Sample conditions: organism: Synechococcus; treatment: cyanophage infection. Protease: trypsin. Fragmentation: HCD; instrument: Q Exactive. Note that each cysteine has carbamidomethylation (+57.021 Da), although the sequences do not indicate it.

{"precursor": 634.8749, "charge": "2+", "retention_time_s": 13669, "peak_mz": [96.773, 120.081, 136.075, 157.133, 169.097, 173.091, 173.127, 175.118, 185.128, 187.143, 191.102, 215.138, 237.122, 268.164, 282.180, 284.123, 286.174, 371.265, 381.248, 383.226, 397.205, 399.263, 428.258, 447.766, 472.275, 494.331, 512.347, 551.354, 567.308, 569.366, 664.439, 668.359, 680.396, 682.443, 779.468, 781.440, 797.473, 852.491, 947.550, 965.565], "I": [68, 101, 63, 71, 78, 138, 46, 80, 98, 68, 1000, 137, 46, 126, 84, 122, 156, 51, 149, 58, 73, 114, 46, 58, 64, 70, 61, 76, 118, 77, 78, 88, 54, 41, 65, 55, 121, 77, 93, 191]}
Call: LATLLGLDPAITA (prob. 0.99)
Elemental formula: C58H101N13O18
Monoisotopic mass: 1267.7388 Da
Intensity explained: 81%
Bonds covered: 9 of 12
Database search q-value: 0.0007
Neutral mass: 1267.735 Da
Specificity: one end was not made by the enzyme
Explained peaks:
* 191.102 = y2 +TA
* 472.275 = y5 +PAI
* 185.128 = b2 +LA
* 286.174 = b3 +T
* 399.263 = b4 +L
* 512.347 = b5 +L
* 569.366 = b6 +G
* 682.443 = b7 +L
* 797.473 = b8 +D
* 965.565 = b10 +PA
* 173.091 = y2-H2O
* 852.491 = y9-H2O
* 268.164 = b3-H2O
* 381.248 = b4-H2O
* 494.331 = b5-H2O
* 551.354 = b6-H2O
* 664.439 = b7-H2O
* 779.468 = b8-H2O
* 947.550 = b10-H2O
* 157.133 = a2
* 371.265 = a4
* 169.097 = internal PA
* 187.143 = internal TL-CO
* 215.138 = internal TL
* 282.180 = internal PAI
* 284.123 = internal DPA
* 383.226 = internal PAIT
* 397.205 = internal LDPA